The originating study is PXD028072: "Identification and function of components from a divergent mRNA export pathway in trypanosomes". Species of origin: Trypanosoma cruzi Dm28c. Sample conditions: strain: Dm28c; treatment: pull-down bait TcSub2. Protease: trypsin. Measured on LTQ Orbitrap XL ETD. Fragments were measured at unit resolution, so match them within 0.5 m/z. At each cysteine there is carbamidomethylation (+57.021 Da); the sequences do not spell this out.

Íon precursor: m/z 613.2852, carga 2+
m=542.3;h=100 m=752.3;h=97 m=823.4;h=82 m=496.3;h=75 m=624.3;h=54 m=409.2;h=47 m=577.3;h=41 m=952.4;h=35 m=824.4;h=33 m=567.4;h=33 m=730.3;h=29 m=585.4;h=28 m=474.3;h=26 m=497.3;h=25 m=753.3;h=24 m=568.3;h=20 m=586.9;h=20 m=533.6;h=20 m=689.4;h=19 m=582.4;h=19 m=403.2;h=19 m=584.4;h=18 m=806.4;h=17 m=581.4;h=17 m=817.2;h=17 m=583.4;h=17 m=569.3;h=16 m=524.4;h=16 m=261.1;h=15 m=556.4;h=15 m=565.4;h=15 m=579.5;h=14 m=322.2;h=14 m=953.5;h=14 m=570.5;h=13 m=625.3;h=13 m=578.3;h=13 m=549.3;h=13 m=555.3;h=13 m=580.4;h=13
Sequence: AAMEAQQSSFR
How sure: 99%
Mods: none | Molecular formula: C50H80N16O18S | Calculated monoisotopic mass: 1224.5557 Da | Precursor mass error: +0.1 ppm | Matched intensity: 64% | Cleavages seen: 8 of 10 | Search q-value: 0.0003 | Protein: RanBP2-type domain-containing protein (TCDM_07380, V5BA88) | Position in protein: 69-79 | Taxon: Trypanosoma cruzi | Measured neutral mass: 1224.556 Da
Peak labels: y(2) = 322.2 | y(3) = 409.2 | y(4) = 496.3 | y(5) = 624.3 | y(6) = 752.3 | y(7) = 823.4 | y(8) = 952.4 | y(9)++ = 542.3 | b(4) = 403.2 | b(5) = 474.3 | b(7) = 730.3 | b(8) = 817.2 | y(7)-NH3 = 806.4 | y(4) isotope = 497.3 | y(5) isotope = 625.3 | y(6) isotope = 753.3 | y(7) isotope = 824.4 | y(8) isotope = 953.5